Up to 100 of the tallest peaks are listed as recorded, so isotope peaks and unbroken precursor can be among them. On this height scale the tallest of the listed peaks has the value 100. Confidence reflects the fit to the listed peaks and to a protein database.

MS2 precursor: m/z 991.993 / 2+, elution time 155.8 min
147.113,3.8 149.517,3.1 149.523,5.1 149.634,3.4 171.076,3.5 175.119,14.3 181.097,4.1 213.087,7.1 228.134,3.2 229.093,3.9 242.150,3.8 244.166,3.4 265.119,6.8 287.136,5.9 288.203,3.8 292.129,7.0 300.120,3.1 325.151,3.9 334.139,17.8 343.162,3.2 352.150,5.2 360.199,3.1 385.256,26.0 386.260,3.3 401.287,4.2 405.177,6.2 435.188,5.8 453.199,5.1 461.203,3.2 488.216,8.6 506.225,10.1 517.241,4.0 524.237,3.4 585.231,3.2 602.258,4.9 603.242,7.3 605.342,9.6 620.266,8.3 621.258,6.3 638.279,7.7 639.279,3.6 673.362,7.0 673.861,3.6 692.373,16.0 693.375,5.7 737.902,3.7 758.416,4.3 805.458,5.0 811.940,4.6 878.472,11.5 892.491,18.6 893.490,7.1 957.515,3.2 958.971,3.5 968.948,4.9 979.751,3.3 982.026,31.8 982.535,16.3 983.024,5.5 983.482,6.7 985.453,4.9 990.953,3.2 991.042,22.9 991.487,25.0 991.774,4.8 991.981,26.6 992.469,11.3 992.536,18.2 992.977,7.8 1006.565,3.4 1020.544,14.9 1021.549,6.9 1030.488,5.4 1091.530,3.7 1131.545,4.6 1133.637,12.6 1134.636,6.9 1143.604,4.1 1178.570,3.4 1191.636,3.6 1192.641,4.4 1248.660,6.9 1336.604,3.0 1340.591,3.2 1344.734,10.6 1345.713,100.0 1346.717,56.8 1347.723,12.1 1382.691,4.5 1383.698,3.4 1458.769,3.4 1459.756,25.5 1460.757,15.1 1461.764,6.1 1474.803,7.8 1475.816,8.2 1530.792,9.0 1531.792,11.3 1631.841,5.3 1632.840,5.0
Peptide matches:
  TSYTANPN[Deamidated]LQSLSGYPLR: 99%
Chemical formula: C87H135N23O30
Share of listed intensity explained: 58%
Bonds covered: 14 of 17
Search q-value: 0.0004
Species: Drosophila melanogaster
Observed mass: 1981.971 Da
Residues whose order the peaks leave open: T1-Y3, G14-Y15
Annotated peaks:
171.076 → b2-H2O
175.119 → y1
213.087 → internal-PN[Deamidated]
242.150 → internal-LQ
265.119 → internal-YT
287.136 → internal-TAN
288.203 → y2
334.139 → b3-H2O
352.150 → b3
385.256 → y3
386.260 → y3 iso1
405.177 → internal-SGYP
435.188 → b4-H2O
453.199 → b4
506.225 → b5-H2O
524.237 → b5
605.342 → y5
620.266 → b6-H2O
621.258 → b6-NH3
638.279 → b6
639.279 → b6 iso1
673.362 → y12++
673.861 → y12++ iso1
692.373 → y6
693.375 → y6 iso1
805.458 → y7
892.491 → y8
893.490 → y8 iso1
983.482 → precursor-NH3++
1020.544 → y9
1021.549 → y9 iso1
1133.637 → y10
1134.636 → y10 iso1
1248.660 → y11
1345.713 → y12
1346.717 → y12 iso1
1347.723 → y12 iso2
1459.756 → y13
1460.757 → y13 iso1
1461.764 → y13 iso2
1530.792 → y14
1531.792 → y14 iso1
1631.841 → y15
1632.840 → y15 iso1

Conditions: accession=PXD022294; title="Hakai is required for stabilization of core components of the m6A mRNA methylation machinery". The sample analysed here came from Drosophila melanogaster. Sample details: strain: S2R+; material: cells; genotype: control knockdown (lacZ dsRNA). The sample was digested using trypsin. Fragment spectra were generated by HCD and measured on Q Exactive Plus.